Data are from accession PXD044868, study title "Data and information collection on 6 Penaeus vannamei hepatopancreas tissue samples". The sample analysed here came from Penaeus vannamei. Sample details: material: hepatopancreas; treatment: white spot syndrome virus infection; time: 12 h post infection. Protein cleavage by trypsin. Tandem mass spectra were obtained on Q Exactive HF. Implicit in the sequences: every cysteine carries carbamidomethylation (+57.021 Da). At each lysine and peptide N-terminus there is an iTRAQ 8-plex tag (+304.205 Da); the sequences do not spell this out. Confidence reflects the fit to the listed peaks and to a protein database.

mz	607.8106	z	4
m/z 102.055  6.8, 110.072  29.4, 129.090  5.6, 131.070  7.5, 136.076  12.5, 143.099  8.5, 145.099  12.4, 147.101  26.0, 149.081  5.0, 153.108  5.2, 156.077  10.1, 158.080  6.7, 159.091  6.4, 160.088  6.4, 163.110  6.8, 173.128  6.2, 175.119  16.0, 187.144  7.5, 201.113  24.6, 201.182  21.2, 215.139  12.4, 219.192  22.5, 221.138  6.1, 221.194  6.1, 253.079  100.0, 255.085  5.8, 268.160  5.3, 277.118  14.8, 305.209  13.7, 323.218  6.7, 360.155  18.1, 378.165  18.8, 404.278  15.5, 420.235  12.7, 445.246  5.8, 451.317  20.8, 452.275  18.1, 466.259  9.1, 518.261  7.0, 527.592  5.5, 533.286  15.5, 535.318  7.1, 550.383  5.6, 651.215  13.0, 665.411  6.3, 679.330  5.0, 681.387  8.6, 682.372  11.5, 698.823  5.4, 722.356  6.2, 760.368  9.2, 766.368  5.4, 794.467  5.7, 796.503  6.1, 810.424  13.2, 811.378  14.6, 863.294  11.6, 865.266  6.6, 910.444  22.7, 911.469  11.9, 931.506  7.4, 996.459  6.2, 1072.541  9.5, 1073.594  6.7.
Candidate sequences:
1. FTQEVDADTWHEDVK (0.99)
PTMs: only the fixed ones
Molecular formula: C94[13C]14H162N26[15N]2O35
Calculated monoisotopic mass: 2427.2168 Da
Share of listed intensity explained: 22%
Bonds covered: 9 of 14
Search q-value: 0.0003
Fragment annotation:
451.317: y1
550.383: y2
665.411: y3
794.467: y4
931.506: y5
466.259: y5^2
760.368: y10^2
452.275: b1
681.387: b3
810.424: b4
535.318: b2-H2O
102.055: E immonium
110.072: H immonium
159.091: W immonium
305.209: whole tag